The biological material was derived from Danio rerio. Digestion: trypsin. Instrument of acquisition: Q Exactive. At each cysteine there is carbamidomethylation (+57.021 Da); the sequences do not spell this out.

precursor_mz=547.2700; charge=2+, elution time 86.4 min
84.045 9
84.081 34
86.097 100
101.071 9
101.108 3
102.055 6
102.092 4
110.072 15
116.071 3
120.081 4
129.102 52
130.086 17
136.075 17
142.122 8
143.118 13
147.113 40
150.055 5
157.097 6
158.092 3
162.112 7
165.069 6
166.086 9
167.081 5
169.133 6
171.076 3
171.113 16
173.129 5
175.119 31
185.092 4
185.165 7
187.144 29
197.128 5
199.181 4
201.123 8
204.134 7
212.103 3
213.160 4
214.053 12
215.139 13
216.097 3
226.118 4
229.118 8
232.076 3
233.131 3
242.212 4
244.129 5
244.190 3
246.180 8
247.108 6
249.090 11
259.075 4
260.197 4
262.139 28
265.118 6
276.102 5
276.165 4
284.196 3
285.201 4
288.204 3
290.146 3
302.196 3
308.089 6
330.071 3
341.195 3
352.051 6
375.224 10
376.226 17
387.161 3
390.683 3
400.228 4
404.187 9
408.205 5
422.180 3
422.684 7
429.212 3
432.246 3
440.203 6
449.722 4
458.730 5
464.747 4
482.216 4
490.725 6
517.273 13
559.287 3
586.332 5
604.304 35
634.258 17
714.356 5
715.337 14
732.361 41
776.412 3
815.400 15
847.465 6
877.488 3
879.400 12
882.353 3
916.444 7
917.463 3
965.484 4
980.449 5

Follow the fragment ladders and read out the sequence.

Given a precursor m/z of 547.2700 and a charge of 2+, the neutral mass equals 1092.525 Da.

y ions, from the C-terminus, starting at water plus a proton (19.018):
y1 175.119: +156.101 = R
y2 290.146: +115.027 = D
y3 404.187: +114.041 = N
y4 517.273: +113.086 = L/I
y5 604.304: +87.031 = S
y6 732.361: +128.057 = Q
y7 879.400: +147.039 = M(+15.99)
y8 980.449: +101.049 = T
From the last y ion up to MH+: 113.08 = L/I

The peptide ITM(+15.99)QSLNDR is the match, with a theoretical mass of 1092.523 Da. Note that the steps do not separate L from I.

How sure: confident
Fragment matches: y1 (175.119), y2 (290.146), y3 (404.187), y4 (517.273), y5 (604.304), y6 (732.361), y7 (879.400), y7++ (440.203), y8 (980.449), y8++ (490.725), b2 (215.139), y1-NH3 (158.092), y3-NH3 (387.161), y6-H2O (714.356), y6-NH3 (715.337), y7-CH4SO (815.400), y7-CH4SO++ (408.205), y8-CH4SO (916.444), y8-CH4SO++ (458.730), y8-NH3++ (482.216), b2-H2O (197.128), a2 (187.144), imm(Q-NH3) (84.045), imm(L/I) (86.097), imm(Q) (101.071)